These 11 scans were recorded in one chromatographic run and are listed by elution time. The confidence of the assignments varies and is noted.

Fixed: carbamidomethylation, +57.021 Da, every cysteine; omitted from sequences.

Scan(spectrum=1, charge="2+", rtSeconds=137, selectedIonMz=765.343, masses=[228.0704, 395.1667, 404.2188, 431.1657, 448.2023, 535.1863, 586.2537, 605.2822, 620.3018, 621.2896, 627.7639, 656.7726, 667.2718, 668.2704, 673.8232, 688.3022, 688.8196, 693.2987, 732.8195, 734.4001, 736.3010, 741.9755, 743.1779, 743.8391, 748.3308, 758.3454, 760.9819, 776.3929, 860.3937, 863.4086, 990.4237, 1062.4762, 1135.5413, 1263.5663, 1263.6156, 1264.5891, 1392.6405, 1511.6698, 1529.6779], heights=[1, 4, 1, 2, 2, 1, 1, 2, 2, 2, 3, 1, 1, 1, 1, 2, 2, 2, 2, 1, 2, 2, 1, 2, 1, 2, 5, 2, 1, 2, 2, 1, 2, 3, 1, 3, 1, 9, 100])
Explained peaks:
404.2188,y3
776.3929,y7
863.4086,y8
1135.5413,y11
1263.5663,y13
1392.6405,y14
395.1667,b4
667.2718,b7
627.7639,b13 2+
688.3022,y14-NH3 2+
736.3010,b8-H2O
1529.6779,p
First choice: HEGAGQSSGVTDQEK
Reliability: 90%
Modifications: none | Chemical formula: C60H96N20O27 | Intensity explained: 69% | Cleavages seen: 7 of 14 | Protein: CCR4-NOT transcription complex subunit 10 (Cnot10, Q8BH15) | Residues: 14-28 | Observed mass: 1528.671 Da

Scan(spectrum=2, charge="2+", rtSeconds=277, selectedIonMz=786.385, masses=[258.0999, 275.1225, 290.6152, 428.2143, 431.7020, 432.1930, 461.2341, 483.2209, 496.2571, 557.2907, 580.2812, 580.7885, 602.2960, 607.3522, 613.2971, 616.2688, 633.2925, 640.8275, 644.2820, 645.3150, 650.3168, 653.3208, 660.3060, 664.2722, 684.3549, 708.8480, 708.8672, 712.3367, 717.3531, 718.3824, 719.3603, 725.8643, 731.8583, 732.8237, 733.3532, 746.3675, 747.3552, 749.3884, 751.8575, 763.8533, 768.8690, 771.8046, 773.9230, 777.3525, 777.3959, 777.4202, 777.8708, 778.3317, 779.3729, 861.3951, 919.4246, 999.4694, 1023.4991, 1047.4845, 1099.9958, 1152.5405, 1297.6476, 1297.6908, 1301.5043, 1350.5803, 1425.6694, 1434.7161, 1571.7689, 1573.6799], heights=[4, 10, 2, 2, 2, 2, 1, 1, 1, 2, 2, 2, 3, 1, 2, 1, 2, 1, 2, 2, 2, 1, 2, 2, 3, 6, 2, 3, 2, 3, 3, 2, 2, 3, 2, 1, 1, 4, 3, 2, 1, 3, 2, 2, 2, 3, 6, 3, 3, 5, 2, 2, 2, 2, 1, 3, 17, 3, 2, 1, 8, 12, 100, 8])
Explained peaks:
461.2341,y4
1297.6476,y11
1434.7161,y12
275.1225,b2
633.2925,b5
746.3675,b6
861.3951,b7
613.2971,b10 2+
1425.6694,b12
557.2907,y5-NH3
640.8275,y11-NH3 2+
708.8480,y12-H2O 2+
616.2688,b5-NH3
777.3959,p-H2O 2+
777.8708,p-NH3 2+
1571.7689,p
428.2143,int INAE
First choice: HHPNFLDHINAEK
Reliability: 99%
Modifications: none | Chemical formula: C70H102N22O20 | Intensity explained: 63% | Cleavages seen: 8 of 12 | Protein: Adenylate kinase 7 (Ak7, Q9D2H2) | Residues: 74-86 | Observed mass: 1570.755 Da

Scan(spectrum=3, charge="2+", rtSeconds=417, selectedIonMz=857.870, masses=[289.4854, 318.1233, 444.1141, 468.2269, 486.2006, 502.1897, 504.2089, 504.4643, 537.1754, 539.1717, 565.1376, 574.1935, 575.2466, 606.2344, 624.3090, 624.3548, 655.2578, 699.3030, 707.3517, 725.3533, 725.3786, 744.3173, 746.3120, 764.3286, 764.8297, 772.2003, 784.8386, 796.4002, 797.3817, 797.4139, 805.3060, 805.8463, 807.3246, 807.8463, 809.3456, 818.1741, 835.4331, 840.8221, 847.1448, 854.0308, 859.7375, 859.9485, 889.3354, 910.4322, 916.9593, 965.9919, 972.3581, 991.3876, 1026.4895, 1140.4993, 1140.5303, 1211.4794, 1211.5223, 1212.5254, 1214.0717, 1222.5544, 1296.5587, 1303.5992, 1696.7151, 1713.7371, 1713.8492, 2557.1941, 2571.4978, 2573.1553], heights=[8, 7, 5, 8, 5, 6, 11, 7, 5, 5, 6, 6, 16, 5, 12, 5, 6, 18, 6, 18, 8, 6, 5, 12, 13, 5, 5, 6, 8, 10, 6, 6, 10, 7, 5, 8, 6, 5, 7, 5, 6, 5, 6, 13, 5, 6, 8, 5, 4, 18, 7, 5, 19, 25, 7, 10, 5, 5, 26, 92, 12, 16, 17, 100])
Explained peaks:
468.2269,y5
624.3090,y7
725.3533,y8
796.4002,y9
910.4322,y10
1140.4993,y12
1211.5223,y13
699.3030,y14 2+
318.1233,b3
504.2089,b4
575.2466,b5
805.3060,b7
707.3517,y8-H2O
486.2006,b4-H2O
972.3581,b9-H2O
502.1897,int EWAD
1212.5254,y13 iso1
First choice: TSEWADDNATGVTGGPH
Reliability: 99%
Modifications: none | Chemical formula: C71H103N21O29 | Intensity explained: 28% | Cleavages seen: 8 of 16 | Protein: Sperm-associated antigen 4 protein (Spag4, Q9JJF2) | Residues: 427-443 | Observed mass: 1713.725 Da

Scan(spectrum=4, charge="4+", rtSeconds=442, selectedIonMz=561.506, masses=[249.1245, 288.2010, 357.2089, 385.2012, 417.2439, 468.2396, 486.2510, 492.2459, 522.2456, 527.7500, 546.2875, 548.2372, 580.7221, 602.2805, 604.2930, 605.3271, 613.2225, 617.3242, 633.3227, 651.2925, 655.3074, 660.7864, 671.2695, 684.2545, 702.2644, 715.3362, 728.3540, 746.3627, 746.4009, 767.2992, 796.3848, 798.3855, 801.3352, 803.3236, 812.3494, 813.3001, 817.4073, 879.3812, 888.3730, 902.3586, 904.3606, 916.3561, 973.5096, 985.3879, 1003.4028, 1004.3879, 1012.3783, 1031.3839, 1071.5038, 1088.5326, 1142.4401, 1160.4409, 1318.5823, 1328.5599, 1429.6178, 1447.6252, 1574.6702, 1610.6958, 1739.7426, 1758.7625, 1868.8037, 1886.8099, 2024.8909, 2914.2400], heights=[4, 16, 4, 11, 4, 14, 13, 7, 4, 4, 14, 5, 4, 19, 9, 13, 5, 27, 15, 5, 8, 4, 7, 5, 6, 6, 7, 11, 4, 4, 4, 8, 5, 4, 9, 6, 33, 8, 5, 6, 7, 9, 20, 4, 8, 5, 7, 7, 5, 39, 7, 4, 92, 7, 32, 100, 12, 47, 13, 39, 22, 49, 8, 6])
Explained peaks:
288.2010,y2
417.2439,y3
546.2875,y4
617.3242,y5
746.3627,y6
817.4073,y7
973.5096,y8
1088.5326,y9
602.2805,y10 2+
1318.5823,y11
1447.6252,y12
1610.6958,y13
879.3812,y14 2+
1886.8099,y15
357.2089,b3
486.2510,b4
633.3227,b5
796.3848,b6
728.3540,y6-H2O
1071.5038,y9-NH3
651.2925,y11-NH3 2+
1429.6178,y12-H2O
1739.7426,y14-H2O
1868.8037,y15-H2O
468.2396,b4-H2O
605.3271,a5
First choice: LDKEFYEDDDRAEAEEIR
Reliability: 99%
Modifications: none | Chemical formula: C95H143N25O38 | Intensity explained: 70% | Cleavages seen: 14 of 17 | Protein: Leucine-rich repeat-containing protein 23 (Lrrc23, O35125) | Residues: 299-316 | Observed mass: 2241.995 Da

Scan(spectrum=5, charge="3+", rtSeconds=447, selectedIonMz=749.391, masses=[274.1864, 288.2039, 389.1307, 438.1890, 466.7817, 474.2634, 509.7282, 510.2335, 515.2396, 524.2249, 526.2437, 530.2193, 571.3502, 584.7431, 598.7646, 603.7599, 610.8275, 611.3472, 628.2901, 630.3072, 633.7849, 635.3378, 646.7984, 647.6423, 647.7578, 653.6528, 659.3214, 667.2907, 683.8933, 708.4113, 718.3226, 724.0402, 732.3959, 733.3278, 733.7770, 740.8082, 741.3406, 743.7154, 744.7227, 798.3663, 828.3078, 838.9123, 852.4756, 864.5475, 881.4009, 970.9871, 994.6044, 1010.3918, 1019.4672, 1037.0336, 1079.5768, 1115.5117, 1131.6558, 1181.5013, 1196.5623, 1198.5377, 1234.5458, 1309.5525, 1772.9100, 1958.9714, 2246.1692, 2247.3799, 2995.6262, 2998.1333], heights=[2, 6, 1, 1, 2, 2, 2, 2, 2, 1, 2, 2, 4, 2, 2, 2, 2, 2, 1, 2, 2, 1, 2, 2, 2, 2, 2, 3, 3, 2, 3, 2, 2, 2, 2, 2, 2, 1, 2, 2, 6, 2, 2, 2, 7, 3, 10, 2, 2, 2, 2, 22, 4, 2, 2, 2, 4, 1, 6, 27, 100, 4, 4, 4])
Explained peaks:
288.2039,y2
474.2634,y4
718.3226,y6
881.4009,y7
509.7282,y8 2+
1115.5117,y9
571.3502,b5
994.6044,b9
1131.6558,b10
1772.9100,b15
1958.9714,b17
1234.5458,y10-H2O
970.9871,b17-H2O 2+
743.7154,p-NH3 3+
2246.1692,p
510.2335,y8 2+ iso1
First choice: LSTLRPIVNHPHYEDADLR
Reliability: 90%
Modifications: none | Chemical formula: C99H156N30O30 | Intensity explained: 68% | Cleavages seen: 8 of 18 | Protein: Probable C-mannosyltransferase DPY19L2 (Dpy19l2, P0CW70) | Residues: 664-682 | Observed mass: 2245.151 Da

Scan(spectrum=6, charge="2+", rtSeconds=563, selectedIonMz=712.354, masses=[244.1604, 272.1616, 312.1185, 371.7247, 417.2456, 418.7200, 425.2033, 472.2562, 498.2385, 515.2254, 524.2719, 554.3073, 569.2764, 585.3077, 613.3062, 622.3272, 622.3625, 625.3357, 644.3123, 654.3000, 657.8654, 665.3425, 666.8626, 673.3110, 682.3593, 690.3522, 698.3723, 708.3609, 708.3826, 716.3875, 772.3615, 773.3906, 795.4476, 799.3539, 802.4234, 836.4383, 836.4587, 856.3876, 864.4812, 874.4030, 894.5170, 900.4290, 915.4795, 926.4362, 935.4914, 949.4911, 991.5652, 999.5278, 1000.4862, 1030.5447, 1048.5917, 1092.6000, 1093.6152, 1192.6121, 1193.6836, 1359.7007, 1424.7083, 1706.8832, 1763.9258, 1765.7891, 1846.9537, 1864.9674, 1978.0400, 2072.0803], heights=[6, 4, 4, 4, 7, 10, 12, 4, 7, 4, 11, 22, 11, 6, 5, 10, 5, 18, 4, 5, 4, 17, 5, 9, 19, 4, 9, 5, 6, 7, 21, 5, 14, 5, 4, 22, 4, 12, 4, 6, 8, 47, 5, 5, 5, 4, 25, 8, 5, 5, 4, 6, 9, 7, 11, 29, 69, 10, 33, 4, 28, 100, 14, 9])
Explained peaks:
417.2456,y3
554.3073,y4
625.3357,y5
900.4290,y7
312.1185,b3
425.2033,b4
524.2719,b5
799.3539,b7
708.3826,y6-CH4SO
836.4383,y7-CH4SO
1048.5917,y9-CH4SO
First choice: [-17.0265]-QEALVQM[+15.9949]AHLER
Reliability: 99%
Modifications: cyclisation to pyroglutamate on the N-terminus and oxidation on M7 | Chemical formula: C60H98N18O20S | Intensity explained: 20% | Cleavages seen: 6 of 11 | Protein: Leucine-rich repeat-containing protein 23 (Lrrc23, O35125) | Residues: 287-298 | Observed mass: 1422.693 Da

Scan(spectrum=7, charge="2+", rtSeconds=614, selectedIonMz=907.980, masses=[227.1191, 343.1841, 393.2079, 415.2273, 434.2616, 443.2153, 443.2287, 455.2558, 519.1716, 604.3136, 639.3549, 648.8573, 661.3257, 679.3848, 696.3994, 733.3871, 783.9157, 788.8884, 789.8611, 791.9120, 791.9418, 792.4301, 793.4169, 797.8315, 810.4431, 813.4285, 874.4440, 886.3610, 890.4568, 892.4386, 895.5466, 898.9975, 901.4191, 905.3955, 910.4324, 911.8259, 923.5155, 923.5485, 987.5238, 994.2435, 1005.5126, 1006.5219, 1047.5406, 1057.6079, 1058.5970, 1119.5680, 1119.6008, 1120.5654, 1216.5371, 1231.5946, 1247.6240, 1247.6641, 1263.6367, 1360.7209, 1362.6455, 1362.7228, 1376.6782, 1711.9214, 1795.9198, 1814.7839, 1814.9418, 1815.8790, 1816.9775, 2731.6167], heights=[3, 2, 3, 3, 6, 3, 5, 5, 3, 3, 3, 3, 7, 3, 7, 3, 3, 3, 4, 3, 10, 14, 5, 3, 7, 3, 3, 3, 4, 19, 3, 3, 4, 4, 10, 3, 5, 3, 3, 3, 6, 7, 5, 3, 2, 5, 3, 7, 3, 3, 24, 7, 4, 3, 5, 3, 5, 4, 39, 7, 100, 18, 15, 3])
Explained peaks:
434.2616,y4
892.4386,y8
1005.5126,y9
1119.5680,y10
1247.6240,y11
1360.7209,y12
455.2558,b4
696.3994,b6
810.4431,b7
923.5155,b8
874.4440,y8-H2O
987.5238,y9-H2O
679.3848,b6-NH3
792.4301,b7-H2O
793.4169,b7-NH3
1006.5219,y9 iso1
1120.5654,y10 iso1
First choice: INNIIQNINNTESTVK
Reliability: 90%
Modifications: none | Chemical formula: C76H131N23O28 | Intensity explained: 28% | Cleavages seen: 6 of 15 | Protein: Single-pass membrane and coiled-coil domain-containing protein 2 (Smco2, Q9DA21) | Residues: 144-159 | Observed mass: 1813.945 Da

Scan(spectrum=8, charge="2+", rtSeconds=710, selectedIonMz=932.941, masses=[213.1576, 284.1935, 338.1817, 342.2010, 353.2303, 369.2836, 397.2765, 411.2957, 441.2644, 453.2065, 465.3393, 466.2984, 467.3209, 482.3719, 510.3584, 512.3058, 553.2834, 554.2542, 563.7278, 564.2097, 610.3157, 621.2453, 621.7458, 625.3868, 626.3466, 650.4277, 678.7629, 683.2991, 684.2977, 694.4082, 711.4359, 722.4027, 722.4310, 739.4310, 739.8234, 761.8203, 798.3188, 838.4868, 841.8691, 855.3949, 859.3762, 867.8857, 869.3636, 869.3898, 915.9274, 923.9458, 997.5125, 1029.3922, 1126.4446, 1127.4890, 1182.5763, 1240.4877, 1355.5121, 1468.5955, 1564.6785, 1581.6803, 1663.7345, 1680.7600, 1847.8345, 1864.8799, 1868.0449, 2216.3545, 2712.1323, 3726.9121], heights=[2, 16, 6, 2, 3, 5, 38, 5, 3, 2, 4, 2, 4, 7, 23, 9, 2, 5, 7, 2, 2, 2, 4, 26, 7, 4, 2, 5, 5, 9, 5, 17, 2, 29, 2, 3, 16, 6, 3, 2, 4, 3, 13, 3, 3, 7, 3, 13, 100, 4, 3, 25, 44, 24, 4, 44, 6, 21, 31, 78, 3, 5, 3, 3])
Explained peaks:
338.1817,y2
453.2065,y3
554.2542,y4
683.2991,y5
798.3188,y6
869.3636,y7
1029.3922,y8
1126.4446,y9
563.7278,y9 2+
1240.4877,y10
1355.5121,y11
1468.5955,y12
1581.6803,y13
1680.7600,y14
284.1935,b3
397.2765,b4
510.3584,b5
625.3868,b6
739.4310,b7
1182.5763,b11
1663.7345,y14-NH3
722.4027,b7-NH3
369.2836,a4
482.3719,a5
711.4359,a7
923.9458,p-H2O 2+
1864.8799,p
213.1576,int LV
342.2010,int LLD
First choice: ALVLLDNPCADETDYR
Reliability: 99%
Modifications: only the fixed ones | Chemical formula: C79H125N21O29S | Intensity explained: 79% | Cleavages seen: 13 of 15 | Protein: Leucine-rich repeat-containing protein 23 (Lrrc23, O35125) | Residues: 271-286 | Observed mass: 1863.867 Da

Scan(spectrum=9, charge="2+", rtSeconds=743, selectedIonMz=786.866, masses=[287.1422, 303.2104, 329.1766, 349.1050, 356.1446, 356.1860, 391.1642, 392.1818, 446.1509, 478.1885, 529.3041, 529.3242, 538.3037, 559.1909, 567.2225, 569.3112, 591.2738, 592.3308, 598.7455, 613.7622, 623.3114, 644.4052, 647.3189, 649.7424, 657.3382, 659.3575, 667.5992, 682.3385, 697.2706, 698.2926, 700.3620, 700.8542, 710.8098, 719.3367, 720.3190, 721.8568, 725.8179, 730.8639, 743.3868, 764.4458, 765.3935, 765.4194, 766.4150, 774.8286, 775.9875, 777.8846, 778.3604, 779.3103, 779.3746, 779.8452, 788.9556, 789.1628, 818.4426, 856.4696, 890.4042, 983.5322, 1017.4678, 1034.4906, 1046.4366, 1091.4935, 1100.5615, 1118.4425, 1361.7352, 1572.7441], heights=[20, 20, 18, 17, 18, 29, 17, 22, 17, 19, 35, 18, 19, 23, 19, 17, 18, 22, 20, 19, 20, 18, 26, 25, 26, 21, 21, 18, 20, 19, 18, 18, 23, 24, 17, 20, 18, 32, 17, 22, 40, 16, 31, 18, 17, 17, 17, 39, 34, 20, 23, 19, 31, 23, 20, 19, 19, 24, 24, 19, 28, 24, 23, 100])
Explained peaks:
303.2104,y2
529.3041,y4
1034.4906,y8
591.2738,y9 2+
392.1818,b3
1017.4678,y8-NH3
778.3604,p-NH3 2+
First choice: YDIFQDFDPEKR
Reliability: 90%
Modifications: none | Chemical formula: C72H101N17O23 | Intensity explained: 10% | Cleavages seen: 4 of 11 | Protein: Cytoplasmic dynein 2 light intermediate chain 1 (Dync2li1, Q8K0T2) | Residues: 188-199 | Observed mass: 1571.717 Da

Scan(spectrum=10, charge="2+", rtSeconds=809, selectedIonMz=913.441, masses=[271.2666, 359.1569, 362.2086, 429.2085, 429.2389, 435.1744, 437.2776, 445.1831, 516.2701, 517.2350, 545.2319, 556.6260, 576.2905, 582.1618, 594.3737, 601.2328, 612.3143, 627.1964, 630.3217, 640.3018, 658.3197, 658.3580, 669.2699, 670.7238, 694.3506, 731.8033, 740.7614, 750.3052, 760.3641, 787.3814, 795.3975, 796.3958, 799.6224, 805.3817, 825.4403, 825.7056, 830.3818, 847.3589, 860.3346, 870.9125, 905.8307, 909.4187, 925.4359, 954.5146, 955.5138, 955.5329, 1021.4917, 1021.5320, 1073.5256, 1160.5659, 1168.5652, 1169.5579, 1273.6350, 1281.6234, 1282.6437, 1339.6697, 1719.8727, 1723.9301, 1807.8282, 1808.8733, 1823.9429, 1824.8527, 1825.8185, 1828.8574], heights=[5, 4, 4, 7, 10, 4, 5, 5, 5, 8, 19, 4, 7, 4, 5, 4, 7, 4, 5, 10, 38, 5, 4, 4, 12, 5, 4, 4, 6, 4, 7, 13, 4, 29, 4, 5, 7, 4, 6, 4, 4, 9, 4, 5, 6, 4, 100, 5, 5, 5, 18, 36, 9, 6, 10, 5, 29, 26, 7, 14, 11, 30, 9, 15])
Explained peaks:
694.3506,y6
795.3975,y7
1021.4917,y9
1168.5652,y10
1281.6234,y11
359.1569,b3
545.2319,b4
658.3197,b5
805.3817,b6
640.3018,b5-H2O
787.3814,b6-H2O
630.3217,a5
First choice: TQEWLFPETTANFNK
Reliability: 90%
Modifications: none | Chemical formula: C84H120N20O26 | Intensity explained: 38% | Cleavages seen: 6 of 14 | Protein: Cilia- and flagella-associated protein 206 (Cfap206, Q6PE87) | Residues: 397-411 | Observed mass: 1824.867 Da

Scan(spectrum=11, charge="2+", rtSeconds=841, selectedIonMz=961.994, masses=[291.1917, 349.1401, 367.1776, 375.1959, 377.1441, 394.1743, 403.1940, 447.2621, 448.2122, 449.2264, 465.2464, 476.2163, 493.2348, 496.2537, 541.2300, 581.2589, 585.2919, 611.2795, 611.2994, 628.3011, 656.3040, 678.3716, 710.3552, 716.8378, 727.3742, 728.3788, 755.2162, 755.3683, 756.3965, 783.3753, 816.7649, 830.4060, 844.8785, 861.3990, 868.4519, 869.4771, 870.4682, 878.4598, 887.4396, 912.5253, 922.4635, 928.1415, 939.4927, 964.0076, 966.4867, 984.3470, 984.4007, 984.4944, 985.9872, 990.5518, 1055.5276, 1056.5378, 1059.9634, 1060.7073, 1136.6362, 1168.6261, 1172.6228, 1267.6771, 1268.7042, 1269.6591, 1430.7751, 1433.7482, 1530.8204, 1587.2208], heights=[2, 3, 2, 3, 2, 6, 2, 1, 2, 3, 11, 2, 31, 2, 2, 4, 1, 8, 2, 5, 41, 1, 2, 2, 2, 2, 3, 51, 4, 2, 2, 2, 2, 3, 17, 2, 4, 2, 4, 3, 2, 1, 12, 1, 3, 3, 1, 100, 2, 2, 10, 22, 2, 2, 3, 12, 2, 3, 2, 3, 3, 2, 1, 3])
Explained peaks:
830.4060,y8
984.4944,y10
1055.5276,y11
1168.6261,y12
755.3683,b8
868.4519,b9
939.4927,b10
966.4867,y10-H2O
922.4635,b10-NH3
First choice: AGRASQPSLAGPGPQTSGQR
Reliability: 60%
Observed mass: 1921.973 Da

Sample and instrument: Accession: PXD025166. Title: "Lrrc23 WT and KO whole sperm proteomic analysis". Source organism: Mus musculus. The study asks how loss of LRRC23, a protein needed to stabilise the sperm axoneme, changes the sperm proteome. Whole sperm from Lrrc23 wild-type and knockout mice were compared by label-free proteomics, one run per genotype. Experimental condition: material: sperm; genotype: wild type; extract: urea lysate, trypsin digest. For digestion, trypsin was used. Measured on timsTOF Pro.